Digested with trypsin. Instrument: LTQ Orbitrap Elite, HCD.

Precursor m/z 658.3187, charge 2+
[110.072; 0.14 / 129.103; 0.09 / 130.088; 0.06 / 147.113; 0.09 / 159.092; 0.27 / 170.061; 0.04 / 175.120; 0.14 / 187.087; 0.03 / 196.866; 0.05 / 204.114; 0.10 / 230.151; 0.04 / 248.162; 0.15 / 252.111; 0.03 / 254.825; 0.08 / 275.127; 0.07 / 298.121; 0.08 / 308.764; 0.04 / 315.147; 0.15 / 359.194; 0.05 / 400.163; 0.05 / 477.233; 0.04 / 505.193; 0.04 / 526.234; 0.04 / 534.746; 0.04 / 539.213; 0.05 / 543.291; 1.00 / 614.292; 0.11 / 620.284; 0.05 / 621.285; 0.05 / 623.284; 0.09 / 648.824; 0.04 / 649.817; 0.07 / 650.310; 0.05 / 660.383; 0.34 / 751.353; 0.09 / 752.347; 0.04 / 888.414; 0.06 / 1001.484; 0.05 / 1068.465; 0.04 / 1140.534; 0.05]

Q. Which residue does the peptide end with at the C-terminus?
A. Lysine, i.e. K.

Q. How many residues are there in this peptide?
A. Number of residues: 10.

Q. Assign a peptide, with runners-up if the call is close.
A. {"WQIHHHNDTK": "99%"}

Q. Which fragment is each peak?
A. immonium H at 110.072 | y(1)-H2O+ at 129.103 | y(1)-NH3+ at 130.088 | y(1)+ at 147.113 | immonium W at 159.092 | y(2)-H2O+ at 230.151 | y(2)+ at 248.162 | b(2)-NH3+ at 298.121 | b(2)+ at 315.147 | y(4)+ at 477.233 | b(8)-NH3++ at 526.234 | b(8)++ at 534.746 | y(5)+ at 614.292 | y(6)+ at 751.353 | y(7)+ at 888.414

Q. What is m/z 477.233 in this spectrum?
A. Ion: y(4)+. m/z: 477.233. Corresponds to the last 4 residues (NDTK), charge 1+.